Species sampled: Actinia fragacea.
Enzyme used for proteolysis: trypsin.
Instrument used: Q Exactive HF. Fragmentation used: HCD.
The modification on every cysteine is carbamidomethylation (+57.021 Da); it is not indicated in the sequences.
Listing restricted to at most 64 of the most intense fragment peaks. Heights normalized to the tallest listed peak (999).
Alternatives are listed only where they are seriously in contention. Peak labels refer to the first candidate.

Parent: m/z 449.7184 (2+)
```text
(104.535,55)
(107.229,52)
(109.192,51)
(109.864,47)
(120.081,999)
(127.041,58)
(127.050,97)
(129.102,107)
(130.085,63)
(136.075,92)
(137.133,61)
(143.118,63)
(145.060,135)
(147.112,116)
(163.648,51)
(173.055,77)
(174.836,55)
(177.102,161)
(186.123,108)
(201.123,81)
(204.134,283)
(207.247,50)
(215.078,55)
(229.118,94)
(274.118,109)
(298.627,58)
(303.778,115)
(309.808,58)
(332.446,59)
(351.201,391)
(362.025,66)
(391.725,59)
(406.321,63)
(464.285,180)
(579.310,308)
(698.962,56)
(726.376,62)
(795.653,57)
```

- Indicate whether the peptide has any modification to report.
  Nope.

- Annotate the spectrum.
  147.112  y1
204.134  y2
351.201  y3
464.285  y4
579.310  y5
726.376  y6
173.055  b2
129.102  y1-H2O
130.085  y1-NH3
186.123  y2-H2O
145.060  a2
201.123  int. DI-CO
229.118  int. DI
120.081  immonium F

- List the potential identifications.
  DGFDIFGK
Chance of being right: 0.99

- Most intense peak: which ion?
  The peak at m/z 120.081 belongs to immonium F, i.e. the immonium ion of phenylalanine.